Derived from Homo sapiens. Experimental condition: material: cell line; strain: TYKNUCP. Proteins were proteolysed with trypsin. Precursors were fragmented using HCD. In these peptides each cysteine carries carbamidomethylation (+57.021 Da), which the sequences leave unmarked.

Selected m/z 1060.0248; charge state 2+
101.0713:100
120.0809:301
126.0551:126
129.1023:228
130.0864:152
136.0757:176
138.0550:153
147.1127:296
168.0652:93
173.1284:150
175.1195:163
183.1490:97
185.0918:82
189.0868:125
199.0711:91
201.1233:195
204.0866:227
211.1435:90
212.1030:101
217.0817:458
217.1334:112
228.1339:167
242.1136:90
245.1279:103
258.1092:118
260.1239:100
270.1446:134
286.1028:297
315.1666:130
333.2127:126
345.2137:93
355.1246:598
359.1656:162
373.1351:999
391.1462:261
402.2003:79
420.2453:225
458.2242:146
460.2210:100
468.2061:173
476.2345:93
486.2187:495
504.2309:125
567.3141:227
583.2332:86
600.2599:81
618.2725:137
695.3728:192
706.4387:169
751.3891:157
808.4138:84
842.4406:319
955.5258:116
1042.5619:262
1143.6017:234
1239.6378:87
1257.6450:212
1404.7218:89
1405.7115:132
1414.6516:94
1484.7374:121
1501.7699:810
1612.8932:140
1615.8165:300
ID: DTSSINPFNTSLFQFSSVK
Confidence: 90%
Could also be: none
PTMs: none; Molecular formula: C95H143N23O32; Calculated monoisotopic mass: 2118.0269 Da; Explained intensity: 72%; Protein match: DNA excision repair protein ERCC-6-like (ERCC6L, Q2NKX8); Taxon: Homo sapiens; Observed mass: 2118.035 Da; Residues whose order the peaks leave open: D1-T2, S17-V18
Fragment assignments: 147.1127 y1, 333.2127 y3, 420.2453 y4, 567.3141 y5, 695.3728 y6, 842.4406 y7, 955.5258 y8, 1042.5619 y9, 1143.6017 y10, 1257.6450 y11, 1404.7218 y12, 1501.7699 y13, 751.3891 y13++, 1615.8165 y14, 808.4138 y14++, 217.0817 b2, 391.1462 b4, 504.2309 b5, 618.2725 b6, 129.1023 y1-H2O, 130.0864 y1-NH3, 1239.6378 y11-H2O, 1484.7374 y13-NH3, 199.0711 b2-H2O, 286.1028 b3-H2O, 373.1351 b4-H2O, 486.2187 b5-H2O, 600.2599 b6-H2O, 189.0868 a2, 476.2345 a5, 173.1284 internal-SI-CO, 201.1233 internal-SI, 212.1030 internal-NP, 217.1334 internal-PF-CO, 228.1339 internal-IN, 245.1279 internal-PF, 315.1666 internal-SIN, 402.2003 internal-SSIN, 460.2210 internal-PFNT, 101.0713 imm Q, 120.0809 imm F